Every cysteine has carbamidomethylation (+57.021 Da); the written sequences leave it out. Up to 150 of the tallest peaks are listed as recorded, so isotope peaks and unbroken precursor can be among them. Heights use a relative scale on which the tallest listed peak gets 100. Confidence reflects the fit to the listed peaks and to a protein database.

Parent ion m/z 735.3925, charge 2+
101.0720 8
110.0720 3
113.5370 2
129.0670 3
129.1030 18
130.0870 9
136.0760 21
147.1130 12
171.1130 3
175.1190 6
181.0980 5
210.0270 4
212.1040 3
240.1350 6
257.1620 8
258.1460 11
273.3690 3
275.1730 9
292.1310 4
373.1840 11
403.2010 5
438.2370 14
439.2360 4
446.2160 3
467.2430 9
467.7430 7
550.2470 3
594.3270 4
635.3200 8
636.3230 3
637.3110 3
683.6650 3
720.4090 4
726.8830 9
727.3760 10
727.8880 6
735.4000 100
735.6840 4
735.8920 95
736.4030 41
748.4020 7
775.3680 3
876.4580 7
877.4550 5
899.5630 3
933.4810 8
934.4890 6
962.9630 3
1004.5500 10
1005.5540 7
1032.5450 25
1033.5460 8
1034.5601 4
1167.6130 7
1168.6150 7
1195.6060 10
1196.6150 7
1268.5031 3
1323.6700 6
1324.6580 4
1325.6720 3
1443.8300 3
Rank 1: RTDVYLQGVYQK
ID confidence: confident, 99%
Modifications: none
Calculated mass: 1468.7674 Da
Precursor error: +2.1 ppm
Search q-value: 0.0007
Protein: Gram-negative porin family protein (C7S16_1686, A0AAW9D3M1)
Residues: 333-344
Organism: Burkholderia thailandensis
Measured neutral mass: 1468.770 Da
Stretches of unproven order: R1-D3, V4-Y5
Explained peaks: {"147.1130": "y1 +K", "275.1730": "y2 +Q", "438.2370": "y3 +Y", "594.3270": "y5 +GV", "373.1840": "b3 +RTD", "635.3200": "b5 +VY", "748.4020": "b6 +L", "876.4580": "b7 +Q", "933.4810": "b8 +G", "467.2430": "b8(2+)", "1032.5450": "b9 +V", "1195.6060": "b10 +Y", "1323.6700": "b11 +Q", "129.1030": "y1-H2O", "130.0870": "y1-NH3", "257.1620": "y2-H2O", "258.1460": "y2-NH3", "720.4090": "a6", "1004.5500": "a9", "1167.6130": "a10", "726.8830": "parent-NH3(2+)", "292.1310": "internal-YQ", "101.0720": "Imm-Q", "136.0760": "Imm-Y", "439.2360": "y3 13C", "467.7430": "b8(2+) 13C", "636.3230": "b5 13C", "877.4550": "b7 13C", "934.4890": "b8 13C", "1005.5540": "a9 13C", "1033.5460": "b9 13C", "1168.6150": "a10 13C", "1196.6150": "b10 13C"}

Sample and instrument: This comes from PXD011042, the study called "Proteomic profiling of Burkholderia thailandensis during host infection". The study covers Homo sapiens and Burkholderia thailandensis. Recorded for this sample: extract: total lysate (input); fraction: gel band 9. Protein cleavage by trypsin. Data acquired on Q Exactive.